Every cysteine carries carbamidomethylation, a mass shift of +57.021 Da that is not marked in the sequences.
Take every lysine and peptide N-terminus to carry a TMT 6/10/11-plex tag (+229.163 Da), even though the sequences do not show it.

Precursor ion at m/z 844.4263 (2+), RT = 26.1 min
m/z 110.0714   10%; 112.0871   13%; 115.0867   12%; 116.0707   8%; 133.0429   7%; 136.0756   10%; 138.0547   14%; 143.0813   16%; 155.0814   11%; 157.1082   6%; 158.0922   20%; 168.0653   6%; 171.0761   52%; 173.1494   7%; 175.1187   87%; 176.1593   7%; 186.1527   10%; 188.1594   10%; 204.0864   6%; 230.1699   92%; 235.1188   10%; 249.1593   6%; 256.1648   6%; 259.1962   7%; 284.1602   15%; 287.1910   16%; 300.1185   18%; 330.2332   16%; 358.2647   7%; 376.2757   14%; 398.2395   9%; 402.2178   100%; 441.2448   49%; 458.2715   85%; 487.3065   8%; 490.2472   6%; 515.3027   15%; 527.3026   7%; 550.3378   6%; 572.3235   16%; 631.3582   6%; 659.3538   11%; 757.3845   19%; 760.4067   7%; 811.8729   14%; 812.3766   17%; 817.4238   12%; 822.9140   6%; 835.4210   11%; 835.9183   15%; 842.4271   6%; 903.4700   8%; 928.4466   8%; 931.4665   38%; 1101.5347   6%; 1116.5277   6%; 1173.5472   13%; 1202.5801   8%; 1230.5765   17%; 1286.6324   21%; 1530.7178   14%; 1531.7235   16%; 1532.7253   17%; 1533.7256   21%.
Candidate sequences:
1) GDLGSTGNP[Oxidation]GEP[Oxidation]GLR - 0.75
2) something else - 0.25
Precursor neutral mass: 1686.838 Da
Peak annotations:
* 175.1187 = y1+
* 458.2715 = y4+
* 757.3845 = y7+
* 928.4466 = y9+
* 1116.5277 = y11+
* 1173.5472 = y12+
* 1286.6324 = y13+
* 287.1910 = b1+
* 402.2178 = b2+
* 515.3027 = b3+
* 572.3235 = b4+
* 659.3538 = b5+
* 760.4067 = b6+
* 817.4238 = b7+
* 931.4665 = b8+
* 1101.5347 = b10+
* 1230.5765 = b11+
* 157.1082 = y1-H2O+
* 158.0922 = y1-NH3+
* 441.2448 = y4-NH3+
* 259.1962 = a1+
* 487.3065 = a3+
* 631.3582 = a5+
* 903.4700 = a8+
* 1202.5801 = a11+
* 835.4210 = parent-H2O++
* 835.9183 = parent-NH3++
* 143.0813 = internal-P[Oxidation]G-CO
* 171.0761 = internal-P[Oxidation]G
* 284.1602 = internal-P[Oxidation]GL
* 300.1185 = internal-P[Oxidation]GE
* 112.0871 = imm R-NH3
* 230.1699 = intact tag

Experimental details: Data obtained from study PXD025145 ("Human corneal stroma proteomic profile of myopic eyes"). Sampled organism(s): Homo sapiens. Sample conditions: run type: fraction series; material: corneal stroma tissue (surgical lenticule); clinical group: myopia; tmt channels: low myopia (3 pools) and high myopia (3 pools); fraction: fraction 2. Proteins were proteolysed with trypsin. Peptides were fragmented with HCD and the spectra were recorded on Q Exactive.